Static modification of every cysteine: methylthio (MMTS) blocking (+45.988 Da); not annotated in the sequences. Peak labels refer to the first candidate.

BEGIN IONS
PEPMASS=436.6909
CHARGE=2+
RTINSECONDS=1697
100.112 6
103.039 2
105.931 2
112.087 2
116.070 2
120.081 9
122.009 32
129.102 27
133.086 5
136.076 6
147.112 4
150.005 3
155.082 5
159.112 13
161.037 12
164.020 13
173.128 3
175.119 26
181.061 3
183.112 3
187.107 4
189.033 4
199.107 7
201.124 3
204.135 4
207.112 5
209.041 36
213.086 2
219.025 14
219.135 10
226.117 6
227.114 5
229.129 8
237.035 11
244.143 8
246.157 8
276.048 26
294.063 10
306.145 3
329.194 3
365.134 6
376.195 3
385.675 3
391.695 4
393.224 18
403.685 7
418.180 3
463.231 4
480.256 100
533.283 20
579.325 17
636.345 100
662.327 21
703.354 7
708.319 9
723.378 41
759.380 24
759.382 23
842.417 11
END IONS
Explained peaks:
112.087 immonium R-NH3
120.081 immonium F
122.009 a1
159.112 internal VS-CO
175.119 y1
187.107 internal VS
209.041 a2
219.025 b2-H2O
229.129 y2-NH3
237.035 b2
246.157 y2
276.048 b3-H2O
306.145 internal SFA
376.195 y3-NH3
393.224 y3
463.231 y4-NH3
480.256 y4
579.325 y5
636.345 y6
723.378 y7
Interpretation: CSGVSFAR
Reliability: 99%
PTMs: only the fixed ones
Formula: C35H57N11O11S2
Error: -0.9 ppm
Explained intensity: 61%
Bond coverage: 7 of 7
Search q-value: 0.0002
Probable second peptide in the scan: IPEGFGPR, 2+, precursor 436.73. Ions: y3 329.194, y5 533.283, y6 662.327, y7 759.380

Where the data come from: Sample origin: Arabidopsis thaliana. Sample conditions: extract: anti-GFP immunoprecipitation. enzyme=trypsin. Source instrument: Orbitrap Exploris 480.